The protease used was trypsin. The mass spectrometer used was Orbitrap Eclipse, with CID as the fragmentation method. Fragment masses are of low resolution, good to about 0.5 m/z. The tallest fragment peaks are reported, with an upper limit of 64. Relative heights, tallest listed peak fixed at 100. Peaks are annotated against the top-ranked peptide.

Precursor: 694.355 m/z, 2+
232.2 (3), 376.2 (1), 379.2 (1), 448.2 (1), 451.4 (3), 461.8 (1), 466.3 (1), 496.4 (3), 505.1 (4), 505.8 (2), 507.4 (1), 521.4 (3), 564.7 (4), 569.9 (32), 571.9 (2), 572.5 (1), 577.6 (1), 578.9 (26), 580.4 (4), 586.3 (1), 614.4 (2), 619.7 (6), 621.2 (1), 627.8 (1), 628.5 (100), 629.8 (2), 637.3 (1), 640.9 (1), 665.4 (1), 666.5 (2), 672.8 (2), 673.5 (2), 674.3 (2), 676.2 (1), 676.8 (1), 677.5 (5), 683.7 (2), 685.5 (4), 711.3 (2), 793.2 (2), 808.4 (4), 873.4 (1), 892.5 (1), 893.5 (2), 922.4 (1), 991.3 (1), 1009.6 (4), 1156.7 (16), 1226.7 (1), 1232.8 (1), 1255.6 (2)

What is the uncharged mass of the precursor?
Take the m/z, subtract 1.00728, multiply what remains by 2, and you get 1386.695 Da.

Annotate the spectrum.
578.9 is b8^2 | 1156.7 is b8 | 677.5 is b4 | 808.4 is b5 | 1009.6 is b7 | 580.4 is y5 | 685.5 is precursor-H2O^2 | 232.2 is y2 | 711.3 is y6 | 379.2 is y3 | 466.3 is y4

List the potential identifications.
{"[TMTpro]-AMGIMNSFVN": 0.99}

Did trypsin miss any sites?
No.

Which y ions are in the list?
y2, y3, y4, y5 and y6.

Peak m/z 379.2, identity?
At m/z 379.2 the ion is y3, which denotes the last 3 residues (FVN), charge 1+.

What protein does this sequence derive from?
H2B.U histone 2 (H2bu2, Q9D2U9), residues 59 to 68; number of other genes with the same peptide: 14.